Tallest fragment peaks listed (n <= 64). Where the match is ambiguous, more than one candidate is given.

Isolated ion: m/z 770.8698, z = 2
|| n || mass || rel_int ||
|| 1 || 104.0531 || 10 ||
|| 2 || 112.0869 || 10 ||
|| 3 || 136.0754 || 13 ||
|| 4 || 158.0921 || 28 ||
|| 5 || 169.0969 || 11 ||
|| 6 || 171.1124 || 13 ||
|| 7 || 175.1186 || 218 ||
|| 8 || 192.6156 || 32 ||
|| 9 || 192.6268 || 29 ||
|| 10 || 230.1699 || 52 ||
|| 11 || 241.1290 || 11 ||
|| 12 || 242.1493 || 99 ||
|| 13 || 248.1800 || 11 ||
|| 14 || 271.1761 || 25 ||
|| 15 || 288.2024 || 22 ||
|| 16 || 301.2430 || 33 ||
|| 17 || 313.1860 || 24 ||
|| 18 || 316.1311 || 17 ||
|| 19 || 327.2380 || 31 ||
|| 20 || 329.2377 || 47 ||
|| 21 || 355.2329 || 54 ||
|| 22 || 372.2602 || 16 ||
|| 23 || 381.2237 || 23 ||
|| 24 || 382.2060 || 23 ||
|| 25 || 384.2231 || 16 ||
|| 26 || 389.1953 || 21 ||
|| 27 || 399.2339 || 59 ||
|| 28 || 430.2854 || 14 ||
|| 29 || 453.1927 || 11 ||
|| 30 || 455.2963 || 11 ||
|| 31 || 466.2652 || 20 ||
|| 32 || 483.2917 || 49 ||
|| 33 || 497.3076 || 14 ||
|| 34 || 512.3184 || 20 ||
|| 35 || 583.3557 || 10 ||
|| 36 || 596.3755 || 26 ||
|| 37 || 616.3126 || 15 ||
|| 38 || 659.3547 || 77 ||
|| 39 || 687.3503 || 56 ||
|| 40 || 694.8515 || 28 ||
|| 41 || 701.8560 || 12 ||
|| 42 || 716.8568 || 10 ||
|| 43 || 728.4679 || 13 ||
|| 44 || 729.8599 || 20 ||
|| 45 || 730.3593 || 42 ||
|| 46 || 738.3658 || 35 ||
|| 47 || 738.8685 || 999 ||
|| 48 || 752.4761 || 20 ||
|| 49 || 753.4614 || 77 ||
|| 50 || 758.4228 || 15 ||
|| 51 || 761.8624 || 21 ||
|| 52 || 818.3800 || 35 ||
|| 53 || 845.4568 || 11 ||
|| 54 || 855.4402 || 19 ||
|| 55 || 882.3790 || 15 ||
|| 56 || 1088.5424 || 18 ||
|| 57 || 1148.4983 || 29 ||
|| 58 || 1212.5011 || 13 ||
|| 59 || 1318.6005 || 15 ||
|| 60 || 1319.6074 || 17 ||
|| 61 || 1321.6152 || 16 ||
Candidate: [+229.1629]-VTNDVSNEM[+15.9949]MR
P(correct): 50%
Next best: [+229.1629]-VTNDVSNEMM[+15.9949]R, 45%
Precursor neutral mass: 1539.725 Da
Assignments, taking the likeliest candidate: 175.1186 y1 +R | 453.1927 y3 +M[+15.9949]M | 882.3790 y7 | 1212.5011 y10 +TND | 329.2377 b1 +[+229.1629]-V | 430.2854 b2 +T | 659.3547 b4 +ND | 758.4228 b5 +V | 845.4568 b6 +S | 1088.5424 b8 +NE | 158.0921 y1-NH3 | 389.1953 y3-CH4SO | 818.3800 y7-CH4SO | 1148.4983 y10-CH4SO | 301.2430 a1 | 738.8685 p-CH4SO(2+) | 761.8624 p-H2O(2+) | 104.0531 immonium M | 112.0869 immonium R-NH3 | 230.1699 cleaved tag

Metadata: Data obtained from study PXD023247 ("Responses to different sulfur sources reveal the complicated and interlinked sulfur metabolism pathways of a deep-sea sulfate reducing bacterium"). Sample from Oceanidesulfovibrio marinus. enzyme=trypsin. MS instrument: Q Exactive Plus | fragmentation: HCD.